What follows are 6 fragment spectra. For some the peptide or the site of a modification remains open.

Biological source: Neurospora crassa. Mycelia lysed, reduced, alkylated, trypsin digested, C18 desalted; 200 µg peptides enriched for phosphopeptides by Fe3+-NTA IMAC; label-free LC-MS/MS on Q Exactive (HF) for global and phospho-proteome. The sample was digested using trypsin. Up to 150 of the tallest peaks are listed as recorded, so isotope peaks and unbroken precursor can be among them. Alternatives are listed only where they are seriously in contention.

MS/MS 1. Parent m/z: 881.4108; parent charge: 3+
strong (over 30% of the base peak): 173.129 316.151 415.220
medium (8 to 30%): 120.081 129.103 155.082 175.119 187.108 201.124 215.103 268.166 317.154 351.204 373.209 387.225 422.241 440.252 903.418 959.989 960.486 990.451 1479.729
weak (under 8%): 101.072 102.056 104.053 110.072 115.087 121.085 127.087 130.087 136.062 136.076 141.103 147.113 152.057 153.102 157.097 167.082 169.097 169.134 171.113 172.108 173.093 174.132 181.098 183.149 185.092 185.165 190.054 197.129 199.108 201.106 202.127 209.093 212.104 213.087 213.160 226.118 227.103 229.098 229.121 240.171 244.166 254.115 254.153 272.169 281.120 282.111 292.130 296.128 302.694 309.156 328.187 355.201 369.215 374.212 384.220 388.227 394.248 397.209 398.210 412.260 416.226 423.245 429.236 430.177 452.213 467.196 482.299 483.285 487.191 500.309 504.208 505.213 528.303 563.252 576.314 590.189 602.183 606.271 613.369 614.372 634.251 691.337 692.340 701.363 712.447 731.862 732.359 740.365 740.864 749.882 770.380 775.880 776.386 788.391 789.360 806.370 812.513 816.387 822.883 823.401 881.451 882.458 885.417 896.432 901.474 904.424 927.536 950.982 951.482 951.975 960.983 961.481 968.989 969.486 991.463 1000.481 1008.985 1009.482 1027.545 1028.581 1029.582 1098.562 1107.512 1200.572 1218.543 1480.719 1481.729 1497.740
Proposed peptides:
* SLDVIPGLTAPNST[Phospho]AGS[Phospho]ISGRDPEK (35%)
* SLDVIPGLTAPNS[Phospho]TAGS[Phospho]ISGRDPEK (35%)
* SLDVIPGLT[Phospho]APNSTAGS[Phospho]ISGRDPEK (15%)
The fragments leave the site open.
Source protein: Ammonium transporter (NCU01065, Q1K8A3) | Precursor neutral mass: 2641.211 Da
What each peak is (first sequence): 147.113 -> y1, 373.209 -> y3, 187.108 -> y3(2+), 701.363 -> y6, 788.391 -> y7, 901.474 -> y8, 563.252 -> y10(2+), 201.124 -> b2, 316.151 -> b3, 415.220 -> b4, 528.303 -> b5, 129.103 -> y1-18, 130.087 -> y1-17, 355.201 -> y3-18, 770.380 -> y7-18, 1098.562 -> y11-98, 789.360 -> y15-98(2+), 397.209 -> b4-18, 173.129 -> a2, 387.225 -> a4, 500.309 -> a5, 268.166 -> int. IPG, 328.187 -> int. LDV, 369.215 -> int. PGLT, 440.252 -> int. PGLTA, 102.056 -> Imm-E, 174.132 -> a2 M+1, 202.127 -> b2 M+1, 317.154 -> b3 M+1, 374.212 -> y3 M+1, 388.227 -> a4 M+1, 398.210 -> b4-18 M+1, 416.226 -> b4 M+1

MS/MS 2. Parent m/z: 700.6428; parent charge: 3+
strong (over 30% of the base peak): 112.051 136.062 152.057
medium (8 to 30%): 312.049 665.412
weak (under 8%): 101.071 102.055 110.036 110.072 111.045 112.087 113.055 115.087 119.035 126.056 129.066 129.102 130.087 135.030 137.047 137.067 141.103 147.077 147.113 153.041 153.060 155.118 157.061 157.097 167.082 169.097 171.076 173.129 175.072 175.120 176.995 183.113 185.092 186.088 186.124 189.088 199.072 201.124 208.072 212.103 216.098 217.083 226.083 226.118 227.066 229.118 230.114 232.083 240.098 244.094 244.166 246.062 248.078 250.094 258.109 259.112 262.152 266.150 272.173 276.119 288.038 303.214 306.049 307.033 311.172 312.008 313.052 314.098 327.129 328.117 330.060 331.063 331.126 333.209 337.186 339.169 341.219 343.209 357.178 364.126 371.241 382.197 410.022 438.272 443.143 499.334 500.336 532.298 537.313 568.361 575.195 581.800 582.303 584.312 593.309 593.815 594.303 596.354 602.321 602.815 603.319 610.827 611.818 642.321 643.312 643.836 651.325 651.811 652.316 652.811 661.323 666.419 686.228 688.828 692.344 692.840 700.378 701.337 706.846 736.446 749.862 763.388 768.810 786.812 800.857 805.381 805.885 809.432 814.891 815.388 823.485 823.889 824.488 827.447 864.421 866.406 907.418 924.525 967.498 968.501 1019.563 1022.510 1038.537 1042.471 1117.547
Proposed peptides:
* SSTVEDTDNETSAPS[Phospho]PVRK (90%)
Share of listed intensity explained: 13% | Source protein: CT20-domain-containing protein (NCU05281, Q7S8K4) | Precursor neutral mass: 2098.907 Da
What each peak is: 147.113 -> y1, 303.214 -> y2, 499.334 -> y4, 763.388 -> y6, 382.197 -> y6(2+), 1022.510 -> y9, 175.072 -> b2, 276.119 -> b3, 129.102 -> y1-18, 130.087 -> y1-17, 568.361 -> y5-98, 665.412 -> y6-98, 333.209 -> y6-98(2+), 736.446 -> y7-98, 823.485 -> y8-98, 924.525 -> y9-98, 584.312 -> y11-98(2+), 692.344 -> y13-98(2+), 749.862 -> y14-98(2+), 157.061 -> b2-18, 258.109 -> b3-18, 357.178 -> b4-18, 147.077 -> a2, 102.055 -> Imm-E, 112.087 -> Imm-R-17, 259.112 -> b3-18 M+1, 500.336 -> y4 M+1, 666.419 -> y6-98 M+1, 692.840 -> y13-98(2+) M+1, 824.488 -> y8-98 M+1

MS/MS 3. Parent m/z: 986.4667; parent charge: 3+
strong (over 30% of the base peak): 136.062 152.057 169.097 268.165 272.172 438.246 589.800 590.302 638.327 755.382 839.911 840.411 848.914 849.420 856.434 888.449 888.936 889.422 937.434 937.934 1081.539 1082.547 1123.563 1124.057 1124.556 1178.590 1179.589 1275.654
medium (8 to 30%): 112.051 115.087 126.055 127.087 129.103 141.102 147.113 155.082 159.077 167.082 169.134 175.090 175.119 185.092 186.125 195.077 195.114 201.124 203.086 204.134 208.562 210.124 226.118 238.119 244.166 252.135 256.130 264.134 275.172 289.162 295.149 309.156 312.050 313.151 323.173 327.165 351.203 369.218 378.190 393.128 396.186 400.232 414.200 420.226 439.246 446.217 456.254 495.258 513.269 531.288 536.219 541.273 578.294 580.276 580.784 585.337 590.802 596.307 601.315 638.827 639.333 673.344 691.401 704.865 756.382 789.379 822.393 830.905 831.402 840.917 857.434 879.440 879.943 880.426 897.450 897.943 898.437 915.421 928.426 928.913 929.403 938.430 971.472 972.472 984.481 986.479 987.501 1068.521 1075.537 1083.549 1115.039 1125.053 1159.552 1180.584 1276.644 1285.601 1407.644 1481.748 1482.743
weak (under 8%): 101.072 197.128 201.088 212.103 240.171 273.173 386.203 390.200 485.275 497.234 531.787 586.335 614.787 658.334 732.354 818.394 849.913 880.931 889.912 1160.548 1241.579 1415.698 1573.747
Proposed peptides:
* TGSPAVTPGPGHNLS[Phospho]AASPPPQTPGGSQGPR (50%)
* TGSPAVTPGPGHNLSAAS[Phospho]PPPQTPGGSQGPR (30%)
* TGSPAVT[Phospho]PGPGHNLSAASPPPQTPGGSQGPR (10%)
The fragments leave the site open.
Source protein: Transcription initiation factor TFIID subunit 7 (NCU03095, Q7SCZ2) | Precursor neutral mass: 2956.378 Da
What each peak is (first sequence): 175.119 -> y1, 272.172 -> y2, 601.315 -> y6, 658.334 -> y7, 755.382 -> y8, 378.190 -> y8(2+), 856.434 -> y9, 984.481 -> y10, 1081.539 -> y11, 541.273 -> y11(2+), 1178.590 -> y12, 589.800 -> y12(2+), 1275.654 -> y13, 638.327 -> y13(2+), 159.077 -> b2, 414.200 -> b5, 513.269 -> b6, 264.134 -> y5-17(2+), 1415.698 -> y15-18, 1123.563 -> y24-98(2+), 396.186 -> b5-18, 495.258 -> b6-18, 596.307 -> b7-18, 386.203 -> a5, 485.275 -> a6, 212.103 -> int. GPG, 238.119 -> int. SPA-18, 252.135 -> int. PGP, 256.130 -> int. SPA, 268.165 -> int. PAV, 309.156 -> int. PGPG, 313.151 -> int. GSPA, 323.173 -> int. PPQ, 327.165 -> int. PQT, 420.226 -> int. PPPQ, 446.217 -> int. PGPGH, 578.294 -> int. PPQTPG, 101.072 -> Imm-Q, 273.173 -> y2 M+1, 590.302 -> y12(2+) M+1, 590.802 -> y12(2+) M+2, 638.827 -> y13(2+) M+1, 639.333 -> y13(2+) M+2, 756.382 -> y8 M+1, 857.434 -> y9 M+1, 1082.547 -> y11 M+1, 1083.549 -> y11 M+2, 1124.057 -> y24-98(2+) M+1, 1124.556 -> y24-98(2+) M+2, 1125.053 -> y24-98(2+) M+3, 1179.589 -> y12 M+1, 1180.584 -> y12 M+2

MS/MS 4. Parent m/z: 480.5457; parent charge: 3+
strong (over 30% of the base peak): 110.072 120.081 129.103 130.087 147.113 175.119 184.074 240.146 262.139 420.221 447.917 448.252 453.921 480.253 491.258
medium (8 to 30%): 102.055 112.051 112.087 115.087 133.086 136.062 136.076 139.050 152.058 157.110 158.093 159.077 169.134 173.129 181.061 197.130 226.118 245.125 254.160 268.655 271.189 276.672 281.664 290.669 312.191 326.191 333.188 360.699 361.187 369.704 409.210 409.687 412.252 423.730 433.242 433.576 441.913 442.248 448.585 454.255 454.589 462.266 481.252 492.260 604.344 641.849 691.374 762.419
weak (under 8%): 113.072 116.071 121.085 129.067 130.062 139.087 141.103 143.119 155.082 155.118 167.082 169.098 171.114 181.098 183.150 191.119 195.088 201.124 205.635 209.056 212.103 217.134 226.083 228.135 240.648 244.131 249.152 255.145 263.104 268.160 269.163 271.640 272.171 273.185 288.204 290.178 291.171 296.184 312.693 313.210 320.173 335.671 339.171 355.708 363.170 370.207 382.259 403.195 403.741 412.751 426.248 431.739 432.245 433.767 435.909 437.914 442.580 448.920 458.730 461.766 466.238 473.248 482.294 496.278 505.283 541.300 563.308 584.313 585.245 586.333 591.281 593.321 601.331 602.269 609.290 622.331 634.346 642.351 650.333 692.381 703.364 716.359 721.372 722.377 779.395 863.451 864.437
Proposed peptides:
* ENS[Phospho]LHGLEAFDK (99%)
Share of listed intensity explained: 18% | Source protein: MAP kinase kinase (mek-1, Q7RYZ6) | Precursor neutral mass: 1438.615 Da
What each peak is: 147.113 -> y1, 262.139 -> y2, 409.210 -> y3, 609.290 -> y5, 779.395 -> y7, 458.730 -> y8(2+), 129.103 -> y1-18, 130.087 -> y1-17, 244.131 -> y2-18, 591.281 -> y5-18, 226.083 -> b2-18, 102.055 -> a1, 110.072 -> Imm-H, 120.081 -> Imm-F, 121.085 -> Imm-F M+1

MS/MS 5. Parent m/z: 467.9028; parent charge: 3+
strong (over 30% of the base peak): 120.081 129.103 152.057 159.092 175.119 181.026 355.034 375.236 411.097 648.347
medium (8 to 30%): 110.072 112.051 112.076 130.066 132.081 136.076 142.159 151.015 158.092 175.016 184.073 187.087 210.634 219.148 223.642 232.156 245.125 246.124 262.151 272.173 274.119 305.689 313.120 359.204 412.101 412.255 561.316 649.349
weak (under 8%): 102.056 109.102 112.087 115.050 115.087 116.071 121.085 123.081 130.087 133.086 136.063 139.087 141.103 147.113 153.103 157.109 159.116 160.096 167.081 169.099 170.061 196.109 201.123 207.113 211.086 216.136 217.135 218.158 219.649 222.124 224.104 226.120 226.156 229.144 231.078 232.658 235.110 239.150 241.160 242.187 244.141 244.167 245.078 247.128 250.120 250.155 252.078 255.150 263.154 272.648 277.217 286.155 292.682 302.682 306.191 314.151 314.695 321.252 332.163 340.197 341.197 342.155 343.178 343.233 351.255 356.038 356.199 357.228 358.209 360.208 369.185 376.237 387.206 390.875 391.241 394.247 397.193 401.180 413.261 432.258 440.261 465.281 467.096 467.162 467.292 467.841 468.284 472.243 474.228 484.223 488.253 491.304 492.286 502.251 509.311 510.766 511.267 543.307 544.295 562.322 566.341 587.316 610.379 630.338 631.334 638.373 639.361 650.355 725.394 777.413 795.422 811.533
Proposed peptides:
* KLTS[Phospho]PFSWLSR (75%)
* KLT[Phospho]SPFSWLSR (25%)
The fragments leave the site open.
Source protein: GTPase-activating protein GYP5 (NCU08499, Q7RUP0) | Precursor neutral mass: 1400.687 Da
What each peak is (first sequence): 175.119 -> y1, 262.151 -> y2, 375.236 -> y3, 561.316 -> y4, 648.347 -> y5, 795.422 -> y6, 242.187 -> b2, 343.233 -> b3, 157.109 -> y1-18, 158.092 -> y1-17, 244.141 -> y2-18, 245.125 -> y2-17, 357.228 -> y3-18, 358.209 -> y3-17, 543.307 -> y4-18, 272.648 -> y4-17(2+), 630.338 -> y5-18, 777.413 -> y6-18, 412.255 -> b4-98, 509.311 -> b5-98, 314.151 -> int. PFS-18, 332.163 -> int. PFS, 387.206 -> int. SWL, 112.087 -> Imm-R-17, 120.081 -> Imm-F, 159.092 -> Imm-W, 121.085 -> Imm-F M+1, 160.096 -> Imm-W M+1, 263.154 -> y2 M+1, 376.237 -> y3 M+1, 413.261 -> b4-98 M+1, 562.322 -> y4 M+1, 649.349 -> y5 M+1, 650.355 -> y5 M+2

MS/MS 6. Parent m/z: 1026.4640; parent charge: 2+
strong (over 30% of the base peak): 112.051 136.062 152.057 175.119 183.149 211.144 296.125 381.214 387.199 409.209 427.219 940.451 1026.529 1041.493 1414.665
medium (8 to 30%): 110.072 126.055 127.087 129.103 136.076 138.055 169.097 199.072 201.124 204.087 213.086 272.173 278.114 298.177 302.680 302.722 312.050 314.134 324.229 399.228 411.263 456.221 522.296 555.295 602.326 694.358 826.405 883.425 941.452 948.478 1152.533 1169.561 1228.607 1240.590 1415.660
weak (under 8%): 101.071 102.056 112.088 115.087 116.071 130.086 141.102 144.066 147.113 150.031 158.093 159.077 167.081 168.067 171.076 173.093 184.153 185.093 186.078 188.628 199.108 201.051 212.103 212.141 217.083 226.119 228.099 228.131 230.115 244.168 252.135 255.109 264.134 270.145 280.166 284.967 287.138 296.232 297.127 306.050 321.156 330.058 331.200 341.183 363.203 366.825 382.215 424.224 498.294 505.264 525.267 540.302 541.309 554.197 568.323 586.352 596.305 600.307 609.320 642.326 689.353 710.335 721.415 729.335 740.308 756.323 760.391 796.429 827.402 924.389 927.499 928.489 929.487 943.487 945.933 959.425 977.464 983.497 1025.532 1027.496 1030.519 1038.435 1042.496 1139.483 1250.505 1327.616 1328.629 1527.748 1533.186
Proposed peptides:
* ESPIISSAQTGGPSSVS[Phospho]PDR (99%)
Share of listed intensity explained: 39% | Source protein: DUF7603 domain-containing protein (NCU02049, Q7SF29) | Precursor neutral mass: 2050.913 Da
What each peak is: 175.119 -> y1, 387.199 -> y3, 554.197 -> y4, 740.308 -> y6, 924.389 -> y8, 1038.435 -> y10, 1139.483 -> y11, 217.083 -> b2, 314.134 -> b3, 427.219 -> b4, 540.302 -> b5, 158.093 -> y1-17, 456.221 -> y4-98, 555.295 -> y5-98, 642.326 -> y6-98, 826.405 -> y8-98, 883.425 -> y9-98, 940.451 -> y10-98, 1041.493 -> y11-98, 1169.561 -> y12-98, 1250.505 -> y12-17, 1240.590 -> y13-98, 1327.616 -> y14-98, 1414.665 -> y15-98, 1527.748 -> y16-98, 199.072 -> b2-18, 296.125 -> b3-18, 409.209 -> b4-18, 522.296 -> b5-18, 609.320 -> b6-18, 102.056 -> a1, 977.464 -> precursor-98(2+), 212.103 -> int. GGP, 280.166 -> int. SPI-18, 298.177 -> int. SPI, 324.229 -> int. PII, 411.263 -> int. SPII, 498.294 -> int. PIISS, 101.071 -> Imm-Q, 112.088 -> Imm-R-17, 297.127 -> b3-18 M+1, 827.402 -> y8-98 M+1, 941.452 -> y10-98 M+1, 1042.496 -> y11-98 M+1, 1328.629 -> y14-98 M+1, 1415.660 -> y15-98 M+1